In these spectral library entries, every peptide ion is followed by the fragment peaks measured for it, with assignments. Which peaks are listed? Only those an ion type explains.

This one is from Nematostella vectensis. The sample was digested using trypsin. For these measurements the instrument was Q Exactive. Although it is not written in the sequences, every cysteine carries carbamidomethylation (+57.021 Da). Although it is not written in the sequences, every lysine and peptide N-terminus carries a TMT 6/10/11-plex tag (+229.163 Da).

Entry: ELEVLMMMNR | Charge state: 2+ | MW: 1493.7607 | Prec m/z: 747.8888
#Peak m/z;Abund;assignment
104.053;82;imm(M)
112.087;18;imm(R-NH3)
157.108;4;y1-H2O
158.092;15;y1-NH3
175.118;82;y1
230.169;68;intact tag
235.092;8;int(MM-CO)
243.133;6;int(LE)
245.131;4;int(LM)
246.089;7;int(MN)
263.087;10;int(MM)
272.134;33;y2-NH3
289.160;9;y2
331.216;38;a1
342.201;11;int(LEV)
359.211;74;b1
376.170;4;int(LMM)
403.174;12;y3-NH3
420.201;9;y3
444.300;10;a2
472.295;25;b2
534.214;7;y4-NH3
551.240;10;y4
573.342;11;a3
601.337;71;b3
665.253;5;y5-NH3
672.409;8;a4
682.280;16;y5
700.405;78;b4
785.493;6;a5
795.363;22;y6
813.488;100;b5
894.432;38;y7
916.534;4;a6
944.528;68;b6
1023.474;27;y8
1075.568;27;b7
1136.557;47;y9
1206.611;6;b8
$$$$
ID confidence: 99%

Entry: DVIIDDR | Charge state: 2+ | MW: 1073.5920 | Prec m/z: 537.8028
#Peak m/z;Abund;assignment
112.087;6;imm(R-NH3)
157.108;2;y1-H2O
158.092;9;y1-NH3
175.118;73;y1
185.164;1;int(VI-CO)
213.159;1;int(VI)
227.174;1;int(II)
229.117;1;int(ID)
230.169;11;intact tag
231.060;1;int(DD)
272.134;2;y2-H2O
273.118;10;y2-NH3
290.145;100;y2
345.196;25;b1
388.145;4;y3-NH3
405.171;2;y3
416.269;10;a2
444.263;32;b2
501.229;2;y4-NH3
518.255;2;y4
528.795;1;precursor-H2O^2+
529.353;5;a3
557.347;35;b3
631.338;3;y5
642.436;2;a4
670.430;10;b4
730.406;11;y6
785.456;37;b5
900.486;7;b6
$$$$
ID confidence: 99%